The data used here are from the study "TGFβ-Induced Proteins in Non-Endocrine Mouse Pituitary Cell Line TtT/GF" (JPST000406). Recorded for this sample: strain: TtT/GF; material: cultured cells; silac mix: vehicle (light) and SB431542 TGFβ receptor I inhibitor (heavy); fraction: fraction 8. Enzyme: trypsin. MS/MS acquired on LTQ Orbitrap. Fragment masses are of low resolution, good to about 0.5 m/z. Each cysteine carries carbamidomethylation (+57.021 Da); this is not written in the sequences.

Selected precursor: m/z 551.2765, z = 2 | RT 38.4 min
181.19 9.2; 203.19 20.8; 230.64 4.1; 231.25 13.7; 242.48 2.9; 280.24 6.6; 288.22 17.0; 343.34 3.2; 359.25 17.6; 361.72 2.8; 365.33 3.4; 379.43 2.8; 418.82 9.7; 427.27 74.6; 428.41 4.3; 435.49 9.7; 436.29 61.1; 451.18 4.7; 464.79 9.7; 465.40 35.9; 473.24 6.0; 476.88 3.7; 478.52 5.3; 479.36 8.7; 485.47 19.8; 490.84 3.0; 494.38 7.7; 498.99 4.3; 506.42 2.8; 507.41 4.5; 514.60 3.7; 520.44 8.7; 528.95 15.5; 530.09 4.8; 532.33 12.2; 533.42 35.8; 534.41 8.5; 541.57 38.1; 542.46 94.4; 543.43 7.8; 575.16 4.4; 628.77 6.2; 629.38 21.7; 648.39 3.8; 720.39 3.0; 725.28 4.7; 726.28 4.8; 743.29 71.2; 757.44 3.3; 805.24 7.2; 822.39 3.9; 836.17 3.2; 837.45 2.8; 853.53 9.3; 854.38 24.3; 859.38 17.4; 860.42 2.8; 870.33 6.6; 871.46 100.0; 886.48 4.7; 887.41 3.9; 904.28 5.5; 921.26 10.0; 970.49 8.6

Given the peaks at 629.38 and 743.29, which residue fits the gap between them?
The difference is 113.91, which corresponds to asparagine (N), residue mass 114.04.

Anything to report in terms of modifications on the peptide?
Yes. Mods: a heavy SILAC label on R9.

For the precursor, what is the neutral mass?
1100.538 Da, from (m/z − 1.00728) × 2.

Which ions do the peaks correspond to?
- y1+, 181.19
- a2+, 203.19
- b2+, 231.25
- y2+, 280.24
- b3+, 359.25
- y3+, 427.27
- y3+ isotope, 428.41
- y7++, 436.29
- b4+, 473.24
- a5+, 532.33
- y5+, 629.38
- y6+, 743.29
- b7+, 822.39
- y7-H2O+, 853.53
- y7-NH3+, 854.38
- y7+, 871.46
- y8+, 970.49

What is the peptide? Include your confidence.
  MVQNSDFVR[+6.0201]	confident, 99%